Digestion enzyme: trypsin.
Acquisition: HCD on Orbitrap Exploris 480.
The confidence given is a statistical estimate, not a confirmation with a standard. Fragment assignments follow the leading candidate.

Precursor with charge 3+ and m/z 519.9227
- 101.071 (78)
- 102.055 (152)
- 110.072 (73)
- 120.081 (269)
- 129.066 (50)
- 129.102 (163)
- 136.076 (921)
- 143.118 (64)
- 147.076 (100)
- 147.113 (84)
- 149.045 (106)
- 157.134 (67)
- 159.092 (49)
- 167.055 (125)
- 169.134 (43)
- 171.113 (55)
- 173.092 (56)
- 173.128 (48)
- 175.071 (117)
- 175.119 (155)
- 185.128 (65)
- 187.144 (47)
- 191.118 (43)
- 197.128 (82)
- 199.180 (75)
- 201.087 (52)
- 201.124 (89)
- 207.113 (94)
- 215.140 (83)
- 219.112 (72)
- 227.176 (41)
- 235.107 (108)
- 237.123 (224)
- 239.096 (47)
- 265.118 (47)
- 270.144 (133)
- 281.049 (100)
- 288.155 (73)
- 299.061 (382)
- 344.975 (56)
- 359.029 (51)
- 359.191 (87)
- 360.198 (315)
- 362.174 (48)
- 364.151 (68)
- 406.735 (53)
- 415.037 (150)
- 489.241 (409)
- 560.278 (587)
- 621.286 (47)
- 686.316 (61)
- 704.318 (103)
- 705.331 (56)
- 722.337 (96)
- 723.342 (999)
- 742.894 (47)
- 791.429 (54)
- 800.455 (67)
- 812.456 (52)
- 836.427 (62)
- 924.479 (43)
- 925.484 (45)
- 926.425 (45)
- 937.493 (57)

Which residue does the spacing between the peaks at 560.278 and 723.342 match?
With a residue mass of 163.063, tyrosine (Y) matches the gap of 163.064.

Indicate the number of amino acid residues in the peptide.
The peptide is 14 residues long.

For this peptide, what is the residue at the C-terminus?
R, that is, arginine.

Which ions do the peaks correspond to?
  175.119 y1
  360.198 y3
  489.241 y4
  560.278 y5
  723.342 y6
  362.174 y6++
  836.427 y7
  175.071 b2
  288.155 b3
  359.191 b4
  621.286 b6
  722.337 b7
  705.331 y6-H2O
  270.144 b3-H2O
  704.318 b7-H2O
  147.076 a2
  157.134 internal-LA-CO
  173.092 internal-AE-CO
  173.128 internal-SL-CO
  185.128 internal-LA
  187.144 internal-TI-CO
  191.118 internal-AF-CO
  197.128 internal-TI-H2O
  201.087 internal-AE
  201.124 internal-SL
  207.113 internal-YA-CO
  215.140 internal-TI
  219.112 internal-AF
  235.107 internal-YA
  364.151 internal-FDT
  101.071 Imm-Q
  102.055 Imm-E
  120.081 Imm-F
  136.076 Imm-Y

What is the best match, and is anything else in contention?
1) SSLAFDTIYAEGQR, 90%
2) SSLAFDTLYAEGQR, 10%
The I/L forms fit the peaks equally well.

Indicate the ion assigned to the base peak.
The annotation at m/z 723.342 is y6, which stands for the last 6 residues (YAEGQR), charge 1+.

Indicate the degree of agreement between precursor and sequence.
m/z (calc) = 519.9230; error = -0.5 ppm.